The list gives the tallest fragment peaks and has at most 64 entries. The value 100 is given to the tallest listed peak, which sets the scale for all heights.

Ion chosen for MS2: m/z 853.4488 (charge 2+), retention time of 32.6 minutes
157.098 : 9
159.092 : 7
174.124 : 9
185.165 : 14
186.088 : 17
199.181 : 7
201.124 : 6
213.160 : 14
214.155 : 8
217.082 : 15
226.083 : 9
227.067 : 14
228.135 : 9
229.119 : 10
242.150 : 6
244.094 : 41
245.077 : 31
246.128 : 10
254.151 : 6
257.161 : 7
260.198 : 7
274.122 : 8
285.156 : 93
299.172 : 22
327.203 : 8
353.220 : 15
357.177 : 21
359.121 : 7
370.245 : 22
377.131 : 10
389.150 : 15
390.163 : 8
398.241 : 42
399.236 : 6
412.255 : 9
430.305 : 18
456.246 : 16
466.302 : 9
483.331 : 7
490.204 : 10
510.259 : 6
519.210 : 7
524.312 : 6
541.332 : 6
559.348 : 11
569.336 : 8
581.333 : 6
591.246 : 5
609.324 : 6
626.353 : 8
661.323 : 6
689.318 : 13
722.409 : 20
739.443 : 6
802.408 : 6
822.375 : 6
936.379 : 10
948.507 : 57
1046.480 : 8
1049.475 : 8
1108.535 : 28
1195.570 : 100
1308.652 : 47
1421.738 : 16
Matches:
1) VGQLISC[+57.0215]PEYEGLIK | 99%
Mods: carbamidomethylation on C7 | Chemical formula: C76H124N18O24S | Monoisotopic mass: 1704.8757 Da | Mass error: +4.3 ppm | Cleavages seen: 10 of 14 | Observed mass: 1704.883 Da | Order not shown by the fragments: V1-G2, P8-E9, G12-L13, I14-K15
Fragment annotation: y10 1195.570, b3 285.156, y8 948.507, y11 1308.652, b4 398.241, y9 1108.535, a4 370.245, internal-GQL 299.172, y6 722.409, y4 430.305, internal-GQ 186.088, y12 1421.738, internal-PEYEGL 689.318, y5 559.348, internal-GQLI 412.255, b2 157.098, internal-QL-CO 214.155, a3 257.161, internal-PEYE 519.210, y2 260.198, b6-NH3 581.333, y5-H2O 541.332, internal-QL 242.150, internal-IS 201.124
Further peaks fit a co-eluting peptide: VLNELGLDTTC[+57.0215]IDEN (2+, m/z 853.41): b2 213.160, b3 327.203, y3 377.131, b4 456.246, b6 626.353

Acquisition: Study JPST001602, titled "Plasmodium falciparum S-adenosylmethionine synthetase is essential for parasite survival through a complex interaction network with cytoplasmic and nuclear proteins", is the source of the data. The sample: organism: Plasmodium falciparum; strain: NF54; extract: streptavidin pull-down of biotinylated proteins; method: nanoLC-MS/MS Orbitrap Exploris 480 DDA positive mode. Proteolytic enzyme: trypsin. Fragment ions were generated by HCD.